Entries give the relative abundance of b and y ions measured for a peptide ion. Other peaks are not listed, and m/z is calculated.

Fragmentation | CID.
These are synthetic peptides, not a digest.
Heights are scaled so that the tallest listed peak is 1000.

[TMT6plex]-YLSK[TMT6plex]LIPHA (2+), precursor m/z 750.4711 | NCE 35
1176.776 <810> [b6]
1107.709 <20> [y8]
1063.692 <140> [b5]
994.625 <30> [y7]
950.608 <40> [b4]
907.593 <10> [y6]
705.947 <450> [b8 2+]
637.418 <60> [b7 2+]
593.350 <30> [b3]
588.891 <1000> [b6 2+]
532.349 <320> [b5 2+]
506.318 <30> [b2]
475.807 <60> [b4 2+]
437.251 <10> [y4]
393.234 <30> [b1]
324.167 <250> [y3]
227.114 <30> [y2]

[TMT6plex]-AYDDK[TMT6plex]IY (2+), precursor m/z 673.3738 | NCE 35
1045.540 <210> [y6]
882.477 <120> [y5]
767.450 <610> [y4]
694.325 <940> [b4]
652.423 <1000> [y3]
582.837 <510> [b6 2+]
579.298 <790> [b3]
526.295 <390> [b5 2+]
523.274 <20> [y6 2+]
464.271 <90> [b2]
301.207 <150> [b1]

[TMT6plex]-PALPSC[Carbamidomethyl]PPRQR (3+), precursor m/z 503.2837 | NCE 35
997.500 <82> [y8]
900.447 <33> [y7]
855.460 <213> [b6]
813.415 <49> [y6]
695.429 <295> [b5]
667.366 <951> [b10 2+]
653.384 <524> [y5]
608.397 <148> [b4]
603.337 <328> [b9 2+]
591.314 <164> [y10 2+]
556.331 <295> [y4]
511.344 <1000> [b3]
459.279 <279> [y3]
450.727 <115> [y7 2+]
407.211 <180> [y6 2+]
398.260 <508> [b2]
327.223 <492> [b1]
303.178 <131> [y2]
278.669 <49> [y4 2+]
230.143 <508> [y3 2+]
175.119 <213> [y1]

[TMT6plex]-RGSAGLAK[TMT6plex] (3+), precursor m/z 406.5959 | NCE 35
842.505 <30> [b7]
832.509 <10> [y7]
775.488 <20> [y6]
771.467 <50> [b6]
688.456 <30> [y5]
658.383 <100> [b5]
617.418 <130> [y4]
601.362 <40> [b4]
560.397 <120> [y3]
530.325 <950> [b3]
447.313 <1000> [y2]
443.293 <30> [b2]
421.756 <130> [b7 2+]
416.758 <40> [y7 2+]
388.247 <460> [y6 2+]
386.271 <510> [b1]
376.276 <670> [y1]
344.731 <80> [y5 2+]
329.695 <330> [b5 2+]
309.213 <40> [y4 2+]
301.185 <90> [b4 2+]
280.702 <20> [y3 2+]
265.666 <70> [b3 2+]
224.160 <50> [y2 2+]
222.150 <50> [b2 2+]
193.639 <30> [b1 2+]
188.642 <10> [y1 2+]

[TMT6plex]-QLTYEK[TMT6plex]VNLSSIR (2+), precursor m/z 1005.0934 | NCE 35
1835.068 <200> [b12]
1721.984 <50> [b11]
1651.958 <500> [y12]
1634.952 <250> [b10]
1547.920 <200> [b9]
1538.874 <600> [y11]
1437.826 <400> [y10]
1434.836 <200> [b8]
1320.793 <250> [b7]
1274.763 <500> [y9]
1221.724 <300> [b6]
1145.720 <800> [y8]
918.038 <900> [b12 2+]
864.466 <800> [b5]
861.496 <300> [b11 2+]
826.483 <600> [y12 2+]
817.980 <450> [b10 2+]
788.462 <450> [y7]
774.464 <1000> [b9 2+]
769.941 <200> [y11 2+]
735.424 <300> [b4]
719.417 <400> [y10 2+]
717.922 <950> [b8 2+]
689.394 <400> [y6]
660.900 <300> [b7 2+]
637.885 <100> [y9 2+]
611.366 <600> [b6 2+]
575.351 <150> [y5]
573.364 <300> [y8 2+]
572.361 <400> [b3]
471.313 <300> [b2]
462.267 <350> [y4]
375.235 <150> [y3]
358.229 <450> [b1]
345.201 <150> [y6 2+]

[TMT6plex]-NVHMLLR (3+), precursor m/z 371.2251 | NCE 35
669.386 <20> [y5]
580.340 <190> [b3]
532.328 <1000> [y4]
469.278 <40> [b6 2+]
443.282 <850> [b2]
412.736 <130> [b5 2+]
401.287 <560> [y3]
356.194 <260> [b4 2+]
344.213 <130> [b1]
335.197 <240> [y5 2+]
290.674 <890> [b3 2+]
288.203 <140> [y2]
266.667 <40> [y4 2+]
175.119 <80> [y1]